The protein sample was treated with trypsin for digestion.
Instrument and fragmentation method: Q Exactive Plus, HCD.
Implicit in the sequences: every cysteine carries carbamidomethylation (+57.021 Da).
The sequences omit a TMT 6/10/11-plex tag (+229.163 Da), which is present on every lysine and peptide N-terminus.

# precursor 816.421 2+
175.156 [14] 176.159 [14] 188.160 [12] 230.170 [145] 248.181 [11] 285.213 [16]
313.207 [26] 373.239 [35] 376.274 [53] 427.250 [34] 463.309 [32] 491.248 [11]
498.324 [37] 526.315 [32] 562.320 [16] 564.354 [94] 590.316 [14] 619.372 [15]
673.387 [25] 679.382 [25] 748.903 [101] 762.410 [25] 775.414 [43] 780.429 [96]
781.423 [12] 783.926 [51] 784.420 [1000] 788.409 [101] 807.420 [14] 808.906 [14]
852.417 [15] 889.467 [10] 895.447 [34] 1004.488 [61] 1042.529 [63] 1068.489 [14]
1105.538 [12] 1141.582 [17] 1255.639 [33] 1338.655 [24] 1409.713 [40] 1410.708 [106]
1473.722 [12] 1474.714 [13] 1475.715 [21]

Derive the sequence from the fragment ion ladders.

The precursor sits at m/z 816.421 with charge 2+, so the neutral mass is 1630.827 Da.

Reading the y ions from the C-terminus, with water plus a proton (19.018) as the start:
y1 376.274: +357.256 = K(+229.16)
y2 463.309: +87.035 = S
y3 564.354: +101.045 = T
y4 679.382: +115.028 = D
y5 780.429: +101.047 = T
y6 895.447: +115.018 = D
y7 1042.529: +147.082 = F
y8 1141.582: +99.053 = V
y9 1255.639: +114.057 = N
Intact peptide (MH+) less the final y ion: 376.20 = M(+15.99) with the terminal +229.16

b ladder (N-terminus first), start = proton (1.007):
b2 491.248: +490.241 = a gap that may be C(+57.02) + T, or M(+15.99) + N, after taking off the terminal +229.16 (this step gives no order)
b3 590.316: +99.068 = V
b5 852.417: +262.101 = a gap that may be D + F (this step gives no order)
b7 1068.489: +216.072 = a gap that may be D + T, or E + S (this step gives no order)
Step from the final b ion to the whole peptide (MH+ - H2O): 545.34 = unidentified residues

Record: peptide M[Oxidation]NVFDTDTSK, matched; mass 1630.828 Da, calculated.

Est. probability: 0.99
Explained peaks:
* 376.274 = y1
* 463.309 = y2
* 564.354 = y3
* 679.382 = y4
* 780.429 = y5
* 895.447 = y6
* 1042.529 = y7
* 1141.582 = y8
* 1255.639 = y9
* 491.248 = b2
* 590.316 = b3
* 852.417 = b5
* 1068.489 = b7
* 762.410 = y5-H2O
* 427.250 = b2-CH4SO
* 526.315 = b3-CH4SO
* 673.387 = b4-CH4SO
* 788.409 = b5-CH4SO
* 889.467 = b6-CH4SO
* 1004.488 = b7-CH4SO
* 1105.538 = b8-CH4SO
* 562.320 = a3
* 784.420 = precursor-CH4SO^2
* 807.420 = precursor-H2O^2
* 230.170 = whole tag